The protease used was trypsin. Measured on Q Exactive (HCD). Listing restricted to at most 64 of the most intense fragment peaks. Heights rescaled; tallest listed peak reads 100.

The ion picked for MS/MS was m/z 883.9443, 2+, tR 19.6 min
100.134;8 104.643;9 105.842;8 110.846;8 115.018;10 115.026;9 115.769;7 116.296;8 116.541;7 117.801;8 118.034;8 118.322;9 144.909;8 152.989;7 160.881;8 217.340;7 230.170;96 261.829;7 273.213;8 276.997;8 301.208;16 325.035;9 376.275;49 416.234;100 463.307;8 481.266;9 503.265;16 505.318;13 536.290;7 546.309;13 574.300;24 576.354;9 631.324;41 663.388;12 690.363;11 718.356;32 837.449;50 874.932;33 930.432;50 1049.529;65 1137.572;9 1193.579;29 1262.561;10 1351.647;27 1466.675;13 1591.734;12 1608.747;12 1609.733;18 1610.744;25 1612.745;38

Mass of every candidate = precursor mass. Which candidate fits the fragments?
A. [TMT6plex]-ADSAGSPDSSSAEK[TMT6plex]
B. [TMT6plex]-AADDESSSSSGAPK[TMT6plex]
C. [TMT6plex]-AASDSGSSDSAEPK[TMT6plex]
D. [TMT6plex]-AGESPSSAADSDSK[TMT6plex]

Answer: A, [TMT6plex]-ADSAGSPDSSSAEK[TMT6plex]. Series b and y, matched ions: 17 for A, 3 for B, 7 for C and 6 for D.

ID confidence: high, 99%
Annotated peaks:
y1 376.275
y2 505.318
y3 576.354
y4 663.388
y6 837.449
y8 1049.529
y10 1193.579
y12 1351.647
y13 1466.675
b1 301.208
b2 416.234
b3 503.265
b4 574.300
b5 631.324
b6 718.356
b8 930.432
b12 1262.561
a1 273.213
a4 546.309
a6 690.363
p-H2O²⁺ 874.932
cleaved tag 230.170